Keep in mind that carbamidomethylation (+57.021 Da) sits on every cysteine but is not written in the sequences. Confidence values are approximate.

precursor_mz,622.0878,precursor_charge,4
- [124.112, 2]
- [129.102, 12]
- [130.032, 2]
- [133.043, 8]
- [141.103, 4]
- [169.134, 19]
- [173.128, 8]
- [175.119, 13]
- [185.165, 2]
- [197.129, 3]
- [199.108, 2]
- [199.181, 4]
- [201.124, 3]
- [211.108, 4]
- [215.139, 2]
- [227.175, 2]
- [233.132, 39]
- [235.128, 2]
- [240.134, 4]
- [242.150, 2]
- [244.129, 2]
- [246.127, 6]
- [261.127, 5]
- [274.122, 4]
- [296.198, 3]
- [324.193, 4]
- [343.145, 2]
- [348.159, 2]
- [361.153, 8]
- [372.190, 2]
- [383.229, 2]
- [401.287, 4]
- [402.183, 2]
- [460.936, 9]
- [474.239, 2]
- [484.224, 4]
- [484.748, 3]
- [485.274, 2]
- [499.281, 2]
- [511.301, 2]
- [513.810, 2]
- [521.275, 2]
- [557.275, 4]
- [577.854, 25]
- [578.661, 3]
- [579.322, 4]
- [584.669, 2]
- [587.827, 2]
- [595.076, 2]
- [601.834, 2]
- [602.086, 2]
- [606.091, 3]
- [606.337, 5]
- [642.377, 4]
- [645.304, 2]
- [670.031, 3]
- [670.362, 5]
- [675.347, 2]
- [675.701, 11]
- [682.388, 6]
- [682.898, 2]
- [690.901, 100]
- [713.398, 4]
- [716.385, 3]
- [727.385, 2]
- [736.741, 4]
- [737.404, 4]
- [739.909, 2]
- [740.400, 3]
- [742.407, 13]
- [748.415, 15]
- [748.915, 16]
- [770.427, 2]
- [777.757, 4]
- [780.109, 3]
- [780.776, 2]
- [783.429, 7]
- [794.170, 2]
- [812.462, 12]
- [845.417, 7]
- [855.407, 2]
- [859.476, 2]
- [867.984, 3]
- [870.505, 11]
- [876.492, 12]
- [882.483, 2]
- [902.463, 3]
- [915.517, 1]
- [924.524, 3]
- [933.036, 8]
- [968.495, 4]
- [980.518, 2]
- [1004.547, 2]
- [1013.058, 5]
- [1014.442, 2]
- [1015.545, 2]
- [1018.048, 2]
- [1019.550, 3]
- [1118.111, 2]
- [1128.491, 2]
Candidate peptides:
* M[Oxidation]ISLCLQKDPEKRPTAAELLR | 99%
Modified residues: oxidation on M1
Formula: C106H185N31O33S2
Precursor mass error: +1.1 ppm
Explained intensity: 72%
Bonds covered: 15 of 20
From protein: Serine/threonine-protein kinase OSR1 (OXSR1, O95747)
Position in protein: 267-287
Ions assigned:
690.90	y12++
233.13	a2
577.85	y10++
748.92	y13++ isotope
748.42	y13++
742.41	y19+++
175.12	y1
876.49	y15++
812.46	y14++
675.70	y17+++
870.51	y8
460.94	y12+++
173.13	IS-CO internal
933.04	y16++
361.15	SLC internal
133.04	Imm-C(cam)
246.13	LC-CO internal
682.39	y12-NH3++
261.13	b2
606.34	precursor-CH4SO++++ isotope
1013.06	y17++
670.36	b6-CH4SO
274.12	LC internal
642.38	y11++
557.28	b5-CH4SO
401.29	y3
713.40	y18+++
199.18	LL-CO internal
201.12	IS internal
867.98	y15-NH3++
606.09	precursor-CH4SO++++
924.52	y16-NH3++
197.13	b2-CH4SO
780.11	y20+++
1004.55	y17-NH3++
474.24	ISLC internal
227.18	LL internal
485.27	LQKD internal
199.11	PT internal
348.16	b3
499.28	y13+++
244.13	KD internal
584.67	y15+++
372.19	QKD internal
739.91	y13-NH3++
402.18	CLQ internal
343.15	SLC-H2O internal
513.81	y9++
242.15	LQ internal
511.30	PEKR internal

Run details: The sample comes from Homo sapiens. Sample details: clinical group: histologically normal; time: fetal; material: ovary; extract: basic reversed-phase peptide fractionation; method: basic reversed-phase fractionation, LTQ Orbitrap Elite; fraction: 01. Enzyme used for proteolysis: trypsin. Ions fragmented via HCD.